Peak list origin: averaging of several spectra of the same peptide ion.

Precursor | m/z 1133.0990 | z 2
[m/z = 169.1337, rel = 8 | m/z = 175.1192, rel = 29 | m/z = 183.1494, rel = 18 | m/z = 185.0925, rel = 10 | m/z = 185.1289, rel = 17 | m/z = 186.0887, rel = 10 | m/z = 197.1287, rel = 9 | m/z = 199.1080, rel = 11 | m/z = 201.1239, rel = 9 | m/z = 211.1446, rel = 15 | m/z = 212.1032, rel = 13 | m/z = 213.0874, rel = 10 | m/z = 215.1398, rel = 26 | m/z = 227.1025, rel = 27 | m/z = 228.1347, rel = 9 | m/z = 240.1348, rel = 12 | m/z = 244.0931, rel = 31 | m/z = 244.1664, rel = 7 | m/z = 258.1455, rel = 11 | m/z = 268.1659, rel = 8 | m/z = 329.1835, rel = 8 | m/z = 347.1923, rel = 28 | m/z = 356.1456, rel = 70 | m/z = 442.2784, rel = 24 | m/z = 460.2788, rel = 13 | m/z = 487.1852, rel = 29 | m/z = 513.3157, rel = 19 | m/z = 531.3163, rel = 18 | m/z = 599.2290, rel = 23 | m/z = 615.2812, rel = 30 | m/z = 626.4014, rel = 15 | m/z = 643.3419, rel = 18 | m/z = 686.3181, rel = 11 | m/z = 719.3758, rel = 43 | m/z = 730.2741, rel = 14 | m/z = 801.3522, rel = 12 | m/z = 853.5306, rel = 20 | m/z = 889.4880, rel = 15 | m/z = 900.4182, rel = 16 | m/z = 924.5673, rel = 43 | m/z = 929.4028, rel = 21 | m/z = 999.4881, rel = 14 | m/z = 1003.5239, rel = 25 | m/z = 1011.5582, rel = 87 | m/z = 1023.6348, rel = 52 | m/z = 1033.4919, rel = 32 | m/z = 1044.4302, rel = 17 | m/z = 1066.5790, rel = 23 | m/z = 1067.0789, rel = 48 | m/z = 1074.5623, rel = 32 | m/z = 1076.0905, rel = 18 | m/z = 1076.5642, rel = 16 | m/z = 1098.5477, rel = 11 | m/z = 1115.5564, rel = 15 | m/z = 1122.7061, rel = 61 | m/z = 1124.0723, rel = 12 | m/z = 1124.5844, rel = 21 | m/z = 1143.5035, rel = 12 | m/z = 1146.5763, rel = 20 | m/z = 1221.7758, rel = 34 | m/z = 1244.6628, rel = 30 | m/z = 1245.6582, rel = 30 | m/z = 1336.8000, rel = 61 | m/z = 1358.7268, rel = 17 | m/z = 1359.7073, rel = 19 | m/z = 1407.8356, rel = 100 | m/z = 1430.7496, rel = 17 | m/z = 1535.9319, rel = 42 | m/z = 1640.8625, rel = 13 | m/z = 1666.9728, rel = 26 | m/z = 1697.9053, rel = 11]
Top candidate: DQPEEMKADVVVANILAGPLR (prob. 0.99)
Mods: none | Elemental formula: C98H165N27O32S | Calculated monoisotopic mass: 2264.1835 Da | Explained intensity: 64% | Cleavages seen: 14 of 20 | Order taken from the database: D1-Q2, P3-E5, N14-I15, G18-L20
Peak annotations:
175.12: y1
183.15: int. PL-CO
185.13: int. LA
186.09: int. AN
199.11: int. PE-CO
211.14: int. PL
227.10: int. PE
228.13: int. NI
244.09: b2
268.17: int. GPL
356.15: int. PEE
442.28: y4
487.19: int. PEEM
513.32: y5
599.23: b5
615.28: int. PEEMK
626.40: y6
686.32: int. PEEMKA
730.27: b6
853.53: y8
924.57: y9
929.40: b8
1011.56: y19 2+
1023.63: y10
1044.43: b9
1066.58: y20-H2O 2+
1067.08: y20-NH3 2+
1122.71: y11
1124.58: parent-NH3 2+
1143.50: b10
1221.78: y12
1336.80: y13
1407.84: y14
1535.93: y15
1666.97: y16

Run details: Biological source: Escherichia coli. The method of fragmentation was HCD.